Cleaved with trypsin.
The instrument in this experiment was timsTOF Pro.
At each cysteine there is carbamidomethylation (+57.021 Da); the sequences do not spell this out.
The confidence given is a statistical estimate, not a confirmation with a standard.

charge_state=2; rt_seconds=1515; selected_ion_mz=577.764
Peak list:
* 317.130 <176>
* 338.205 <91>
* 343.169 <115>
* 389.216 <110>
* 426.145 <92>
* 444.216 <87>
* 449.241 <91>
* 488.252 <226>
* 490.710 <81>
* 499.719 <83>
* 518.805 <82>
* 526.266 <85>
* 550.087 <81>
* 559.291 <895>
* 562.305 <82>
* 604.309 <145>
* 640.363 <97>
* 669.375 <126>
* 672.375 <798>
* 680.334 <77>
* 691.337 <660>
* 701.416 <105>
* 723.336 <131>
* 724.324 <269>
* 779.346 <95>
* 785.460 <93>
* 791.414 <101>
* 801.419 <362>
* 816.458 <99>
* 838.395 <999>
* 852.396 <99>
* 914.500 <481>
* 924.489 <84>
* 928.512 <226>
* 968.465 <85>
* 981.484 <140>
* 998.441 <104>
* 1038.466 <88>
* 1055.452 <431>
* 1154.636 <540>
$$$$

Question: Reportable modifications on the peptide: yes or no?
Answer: The answer is no.

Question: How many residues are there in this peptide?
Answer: 10 residues long.

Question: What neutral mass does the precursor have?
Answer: 1153.513 Da, which is the difference m/z − 1.00728 multiplied by 2.

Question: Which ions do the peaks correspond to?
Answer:
y5 604.309
y6 +S 691.337
y7 +F 838.395
y8 +C 998.441
y8^2+ 499.719
y9 +G 1055.452
b3 +VGC 317.130
y8-H2O^2+ 490.710

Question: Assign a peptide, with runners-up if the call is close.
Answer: {"VGCFSGDWVK": "99%"}

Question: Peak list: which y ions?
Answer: y5, y6, y7, y8 and y9.